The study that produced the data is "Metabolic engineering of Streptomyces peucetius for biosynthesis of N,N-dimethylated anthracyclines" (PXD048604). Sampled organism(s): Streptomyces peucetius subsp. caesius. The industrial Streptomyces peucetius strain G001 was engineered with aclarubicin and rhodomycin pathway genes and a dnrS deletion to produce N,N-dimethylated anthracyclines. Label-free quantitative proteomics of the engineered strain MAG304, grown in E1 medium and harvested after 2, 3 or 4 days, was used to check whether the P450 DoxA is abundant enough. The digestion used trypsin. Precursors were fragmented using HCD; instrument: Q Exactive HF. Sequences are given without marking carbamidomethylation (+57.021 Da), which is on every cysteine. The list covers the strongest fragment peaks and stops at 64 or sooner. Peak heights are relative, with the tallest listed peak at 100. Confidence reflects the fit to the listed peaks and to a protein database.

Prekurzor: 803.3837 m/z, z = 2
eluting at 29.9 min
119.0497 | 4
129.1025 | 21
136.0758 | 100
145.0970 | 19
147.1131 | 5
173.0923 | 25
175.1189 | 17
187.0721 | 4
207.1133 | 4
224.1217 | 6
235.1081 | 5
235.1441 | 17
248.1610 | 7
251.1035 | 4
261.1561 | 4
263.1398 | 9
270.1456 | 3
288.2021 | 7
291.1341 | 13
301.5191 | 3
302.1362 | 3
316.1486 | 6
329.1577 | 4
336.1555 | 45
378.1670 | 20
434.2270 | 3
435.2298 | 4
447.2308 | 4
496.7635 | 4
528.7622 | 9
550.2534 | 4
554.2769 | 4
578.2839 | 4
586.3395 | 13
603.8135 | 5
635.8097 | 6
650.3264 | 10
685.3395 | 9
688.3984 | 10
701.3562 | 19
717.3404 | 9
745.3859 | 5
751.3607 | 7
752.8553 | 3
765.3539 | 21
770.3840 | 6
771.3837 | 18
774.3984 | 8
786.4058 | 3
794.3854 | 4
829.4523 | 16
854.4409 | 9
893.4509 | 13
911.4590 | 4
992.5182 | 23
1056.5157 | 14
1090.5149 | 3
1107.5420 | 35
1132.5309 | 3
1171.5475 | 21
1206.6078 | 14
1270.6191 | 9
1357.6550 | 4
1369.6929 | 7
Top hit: TAYVDYKDTNM[Oxidation]LR (confidence 99%)
Modified residues: oxidation on M11
Elemental formula: C69H108N18O24S
Matched intensity: 75%
Stretches of unproven order: T9-N10
Matched peaks: 136.0758 immonium Y; 145.0970 a2; 173.0923 b2; 175.1189 y1; 207.1133 internal-AY-CO; 235.1081 internal-AY; 235.1441 internal-YV-CO; 263.1398 internal-YV; 288.2021 y2; 336.1555 b3; 378.1670 internal-YVD; 435.2298 b4; 447.2308 y7²⁺; 496.7635 y8-CH4SO²⁺; 528.7622 y8²⁺; 550.2534 b5; 603.8135 y10-CH4SO²⁺; 635.8097 y10²⁺; 650.3264 y5; 685.3395 y11-CH4SO²⁺; 701.3562 y6-CH4SO; 717.3404 y11²⁺; 752.8553 y12²⁺; 765.3539 y6; 771.3837 parent-CH4SO²⁺; 794.3854 parent-H2O²⁺; 829.4523 y7-CH4SO; 893.4509 y7; 992.5182 y8-CH4SO; 1056.5157 y8; 1107.5420 y9-CH4SO; 1171.5475 b10; 1206.6078 y10-CH4SO; 1270.6191 y10